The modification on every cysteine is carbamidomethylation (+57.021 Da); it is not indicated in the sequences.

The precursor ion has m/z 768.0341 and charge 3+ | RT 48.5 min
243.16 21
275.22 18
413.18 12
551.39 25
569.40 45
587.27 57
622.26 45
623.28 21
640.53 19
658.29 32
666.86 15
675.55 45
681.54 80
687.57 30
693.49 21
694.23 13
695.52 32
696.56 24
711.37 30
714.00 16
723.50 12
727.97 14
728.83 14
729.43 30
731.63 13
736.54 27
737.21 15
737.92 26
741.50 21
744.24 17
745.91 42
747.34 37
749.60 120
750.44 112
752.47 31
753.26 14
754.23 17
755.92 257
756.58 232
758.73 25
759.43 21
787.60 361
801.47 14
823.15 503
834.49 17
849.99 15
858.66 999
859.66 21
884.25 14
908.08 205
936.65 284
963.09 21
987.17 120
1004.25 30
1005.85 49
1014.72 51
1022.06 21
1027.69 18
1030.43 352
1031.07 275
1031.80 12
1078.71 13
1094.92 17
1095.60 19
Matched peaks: 787.60 is y14^2+, 823.15 is y15^2+ +A, 858.66 is y16^2+ +A, 908.08 is y17^2+ +V, 936.65 is y18^2+ +G, 987.17 is y19^2+ +T, 1030.43 is y20^2+ +S, 243.16 is b2 +IE, 587.27 is b6, 658.29 is b7 +A, 729.43 is b8 +A, 622.26 is b13^2+, 1014.72 is b20^2+, 681.54 is y20-18^3+, 569.40 is b6-18, 711.37 is b8-18
Possible peptides:
  IESTGVAAPMQGTEEPEKGDQK: 99%
PTMs: none; Formula: C95H156N26O38S; Monoisotopic mass: 2301.0795 Da; Mass error: +0.4 ppm; Cleavages seen: 9 of 21; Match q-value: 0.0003; From protein: DNA replication fork-blocking protein FOB1 (FOB1, O13329); Measured neutral mass: 2301.080 Da; Residues the ladder does not order: I1-E2, P9-T13, E14-D20, Q21-K22

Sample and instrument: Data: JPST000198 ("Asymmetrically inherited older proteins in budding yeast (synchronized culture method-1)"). Taxon: Saccharomyces cerevisiae. Sample conditions: material: daughter cells; treatment: alpha-factor synchronization; time: one cell cycle after G1 release; fraction: fraction 3. Protein cleavage by trypsin. These spectra were measured on LTQ Orbitrap. MS2 resolution: low (0.5 m/z tolerance).